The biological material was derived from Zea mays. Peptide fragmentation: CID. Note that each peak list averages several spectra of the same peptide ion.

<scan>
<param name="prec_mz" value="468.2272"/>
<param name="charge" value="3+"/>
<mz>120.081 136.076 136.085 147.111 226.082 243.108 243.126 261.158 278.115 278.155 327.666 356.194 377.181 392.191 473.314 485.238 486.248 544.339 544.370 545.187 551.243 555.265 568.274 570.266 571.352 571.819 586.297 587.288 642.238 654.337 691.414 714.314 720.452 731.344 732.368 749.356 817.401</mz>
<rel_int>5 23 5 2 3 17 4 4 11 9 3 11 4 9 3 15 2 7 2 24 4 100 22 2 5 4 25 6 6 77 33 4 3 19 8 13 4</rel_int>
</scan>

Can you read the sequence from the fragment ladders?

With a charge of 3+, the precursor at m/z 468.2272 amounts to 1401.660 Da as a neutral molecule.

y series read C-terminus first; origin at water plus a proton (19.018):
y1 147.111: +128.093 = K
y2 278.155: +131.044 = M
y3 392.191: +114.036 = N
y4 555.265: +163.074 = Y
y5 654.337: +99.072 = V
y6 817.401: +163.064 = Y
From the final y ion to the full peptide (MH+): 585.27 = a gap, left open

b series from the N-terminal end, starting value H+ (1.007):
b2 243.108: +242.101 = a gap (could be N + Q, in either order)
b3 356.194: +113.086 = L/I
b4 485.238: +129.044 = E
b5 586.297: +101.059 = T
b6 749.356: +163.059 = Y

Sequence with mass gaps: [242.101 Da]LETYVYNMK. Mass does not tell L from I, so L stands for either.

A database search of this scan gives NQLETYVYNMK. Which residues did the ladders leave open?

Gap 242.101 -> NQ (242.102)
Whole peptide: calculated 1401.660 Da, measured 1401.660.

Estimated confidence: 99%
Matched peaks: 147.111 -> y1, 278.155 -> y2, 392.191 -> y3, 555.265 -> y4, 654.337 -> y5, 327.666 -> y5^2+, 817.401 -> y6, 243.108 -> b2, 356.194 -> b3, 485.238 -> b4, 586.297 -> b5, 749.356 -> b6, 226.082 -> b2-NH3, 568.274 -> b5-H2O, 731.344 -> b6-H2O, 278.115 -> YN internal, 377.181 -> VYN internal, 136.076 -> immonium Y, 486.248 -> b4 isotope